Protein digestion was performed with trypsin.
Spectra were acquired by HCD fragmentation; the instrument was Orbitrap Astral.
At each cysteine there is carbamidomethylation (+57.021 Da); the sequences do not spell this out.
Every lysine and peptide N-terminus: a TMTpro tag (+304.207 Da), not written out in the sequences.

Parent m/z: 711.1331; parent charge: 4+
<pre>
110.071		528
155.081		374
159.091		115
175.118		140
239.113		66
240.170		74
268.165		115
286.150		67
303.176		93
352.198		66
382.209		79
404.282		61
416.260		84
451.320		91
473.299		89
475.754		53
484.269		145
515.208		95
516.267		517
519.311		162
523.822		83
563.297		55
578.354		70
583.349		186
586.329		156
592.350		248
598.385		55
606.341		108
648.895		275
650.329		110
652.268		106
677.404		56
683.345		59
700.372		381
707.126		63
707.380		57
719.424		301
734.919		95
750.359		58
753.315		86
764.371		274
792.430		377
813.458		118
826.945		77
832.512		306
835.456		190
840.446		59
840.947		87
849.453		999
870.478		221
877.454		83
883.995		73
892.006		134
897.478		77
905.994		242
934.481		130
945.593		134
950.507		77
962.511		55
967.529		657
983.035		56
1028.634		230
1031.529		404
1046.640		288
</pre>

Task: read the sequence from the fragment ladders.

Precursor m/z 711.1331 at 4+ works out to 2840.503 Da neutral mass.

y series, read from the C-terminus, starting from water plus a proton (19.018):
y1 175.118: +156.100 = R
y2 303.176: +128.058 = Q
y3 416.260: +113.084 = L/I
y4 563.297: +147.037 = M(+15.99)
y5 650.329: +87.032 = S
y6 764.371: +114.042 = N
y7 877.454: +113.083 = L/I
y8 934.481: +57.027 = G
y9 1031.529: +97.048 = P
Last y -> MH+ (whole peptide): 1809.98 = an unread stretch

Here is the b series, read from the N-terminus and starting from a proton (1.007):
b1 404.282: +403.275 = V with the terminal +304.21
b2 519.311: +115.029 = D
b3 606.341: +87.030 = S
b4 719.424: +113.083 = L/I
b5 832.512: +113.088 = L/I
b6 945.593: +113.081 = L/I
b7 1046.640: +101.047 = T

b 1046.640 plus y 1031.529 differs from the neutral mass plus two protons by 764.35 = an unread stretch

Partial sequence: VDSLLLT[764.35]PGLNSM(ox)LQR. Mass does not tell L from I, so L stands for either.

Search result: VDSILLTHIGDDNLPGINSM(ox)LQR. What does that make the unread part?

764.35 Da is HIGDDNL, whose residues add up to 764.345.
The peptide's calculated mass is 2840.503 Da.

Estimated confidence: very high, 99%
Identified fragments: 110.071 Imm-H, 155.081 int(PG), 175.118 y1, 239.113 int(TH), 268.165 int(LPG), 286.150 y2-NH3, 303.176 y2, 352.198 int(LTH), 382.209 int(NLPG), 404.282 b1, 416.260 y3, 484.269 y9-CH4SO++, 516.267 y9++, 519.311 b2, 563.297 y4, 583.349 b8-H2O++, 586.329 y5-CH4SO, 592.350 b8++, 606.341 b3, 648.895 b9++, 650.329 y5, 677.404 b10++, 700.372 y6-CH4SO, 719.424 b4, 734.919 b11++, 764.371 y6, 792.430 b12++, 813.458 y7-CH4SO, 832.512 b5, 840.446 b13-H2O++, 840.947 b13-NH3++, 849.453 b13++, 870.478 y8-CH4SO, 877.454 y7, 897.478 b14-NH3++, 905.994 b14++, 934.481 y8, 945.593 b6, 967.529 y9-CH4SO, 983.035 b16++, 1028.634 b7-H2O, 1031.529 y9, 1046.640 b7